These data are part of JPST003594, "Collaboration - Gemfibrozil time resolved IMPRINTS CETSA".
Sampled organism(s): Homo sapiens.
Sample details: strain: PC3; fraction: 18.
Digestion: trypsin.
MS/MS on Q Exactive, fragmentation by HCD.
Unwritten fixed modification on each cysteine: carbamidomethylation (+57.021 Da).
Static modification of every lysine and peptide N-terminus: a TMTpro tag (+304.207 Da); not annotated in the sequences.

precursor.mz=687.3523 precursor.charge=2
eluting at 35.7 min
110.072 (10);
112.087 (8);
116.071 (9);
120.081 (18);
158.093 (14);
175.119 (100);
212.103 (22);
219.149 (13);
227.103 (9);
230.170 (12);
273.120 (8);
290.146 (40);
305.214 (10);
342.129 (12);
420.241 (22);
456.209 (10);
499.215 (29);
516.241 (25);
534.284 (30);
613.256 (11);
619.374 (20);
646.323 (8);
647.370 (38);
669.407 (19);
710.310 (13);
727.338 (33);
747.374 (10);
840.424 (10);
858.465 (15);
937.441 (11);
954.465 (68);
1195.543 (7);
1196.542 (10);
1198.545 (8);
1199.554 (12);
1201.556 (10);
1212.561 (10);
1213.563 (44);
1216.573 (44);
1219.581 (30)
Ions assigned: R-NH3 immonium at 112.087, y1-NH3 at 158.093, y1 at 175.119, int. PN at 212.103, int. PE at 227.103, y2-NH3 at 273.120, y2 at 290.146, intact tag at 305.214, int. PED at 342.129, b1 at 420.241, y4-NH3 at 499.215, y4 at 516.241, b2 at 534.284, y5-NH3 at 613.256, a3 at 619.374, b3 at 647.370, y6-NH3 at 710.310, y6 at 727.338, y7 at 840.424, b5 at 858.465, y8-NH3 at 937.441, y8 at 954.465
Hits: {"DNLPNPEDR": 0.99}
Chemical formula: C51[13C]7H93N15[15N]2O21 | Theoretical neutral mass: 1372.6907 Da | Precursor error: -0.5 ppm | Protein match: Serotransferrin (TF, Q29443) | Position in protein: 235-243 | Measured neutral mass: 1372.690 Da | Termini: one end was not made by the enzyme | Residues whose order the peaks leave open: P4-N5, P6-E7